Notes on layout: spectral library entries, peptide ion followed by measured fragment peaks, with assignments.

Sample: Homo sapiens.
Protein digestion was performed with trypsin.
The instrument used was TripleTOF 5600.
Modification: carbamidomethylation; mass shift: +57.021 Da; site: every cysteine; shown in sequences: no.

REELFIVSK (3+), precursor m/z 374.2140
84.0788 ... 48 <imm(K-NH3)>
86.0929 ... 215 <imm(L/I)>
120.0771 ... 311 <imm(F)>
129.1001 ... 40 <y1-H2O>
130.0820 ... 21
147.1101 ... 53 <y1>
185.1586 ... 36
213.1560 ... 29 <IV internal>
216.1246 ... 36
216.1359 ... 46 <y2-H2O>
223.6488 ... 65 <y4++>
233.1618 ... 89
234.1396 ... 383 <y2>
241.1234 ... 32
258.1494 ... 25 <a2>
261.1537 ... 73
286.1454 ... 67 <b2>
297.1826 ... 100 <y5++>
300.1874 ... 26 <IVS internal>
315.1982 ... 40 <y3-H2O>
333.2097 ... 611 <y3>
338.1815 ... 39 <b5++>
367.2312 ... 23
370.1729 ... 30
387.1987 ... 136 <a3>
394.7197 ... 23 <b6++>
398.1620 ... 22 <b3-NH3>
415.1906 ... 657 <b3>
416.1814 ... 29
445.2608 ... 19
446.2906 ... 632 <y4>
447.3080 ... 29
473.3069 ... 63 <LFIV internal>
487.2804 ... 20
500.2797 ... 147 <a4>
510.2708 ... 23 <b4-H2O>
528.2770 ... 999 <b4>
529.2624 ... 35
529.2971 ... 36
571.3156 ... 26
572.3134 ... 27
593.3624 ... 266 <y5>
593.3891 ... 40
594.3404 ... 27
620.3569 ... 32
620.3820 ... 47
634.3532 ... 49
634.3784 ... 25
647.3290 ... 25
647.3538 ... 122
657.3142 ... 31
657.3483 ... 19 <b5-H2O>
675.3090 ... 49
675.3444 ... 784 <b5>
676.3314 ... 71
760.4332 ... 19
788.4150 ... 38 <b6>
788.4478 ... 25
789.4368 ... 26
Confidence in the match: 99%

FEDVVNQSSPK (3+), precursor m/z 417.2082
86.0947 ... 193
87.0559 ... 222 <imm(N)>
120.0814 ... 545 <imm(F)>
129.1019 ... 257 <y1-H2O>
143.1145 ... 223
171.1120 ... 225
228.0980 ... 136
244.1634 ... 506 <y2>
249.1175 ... 415
277.1138 ... 191 <b2>
278.1385 ... 289
290.1353 ... 159
331.1923 ... 318 <y3>
342.1654 ... 159
359.1945 ... 190
368.2452 ... 453
392.1322 ... 482
392.1516 ... 782 <b3>
400.2293 ... 159
411.2096 ... 316 <precursor-H2O+++>
421.1857 ... 285
445.2722 ... 358
453.2543 ... 144
458.2779 ... 335
463.2183 ... 883 <a4>
489.2252 ... 384
489.2523 ... 167
489.7415 ... 326
491.2112 ... 999 <b4>
491.2389 ... 222
524.2615 ... 254
529.2433 ... 302
531.3057 ... 190
534.2702 ... 286
540.2603 ... 286
540.3127 ... 320
546.2946 ... 320 <y5>
552.2942 ... 167
555.3788 ... 223
556.2558 ... 190
558.3611 ... 167
565.2701 ... 159
569.2489 ... 199
590.2791 ... 222 <b5>
591.2947 ... 222
592.2865 ... 190
592.3188 ... 199
626.2791 ... 390
643.3012 ... 159 <y6-NH3>
644.3004 ... 199
660.3076 ... 190
660.3409 ... 737 <y6>
663.2878 ... 362
663.3364 ... 425
707.3148 ... 159
722.4333 ... 349
724.3044 ... 254
734.3675 ... 190
742.3525 ... 184
Confidence in the match: 98%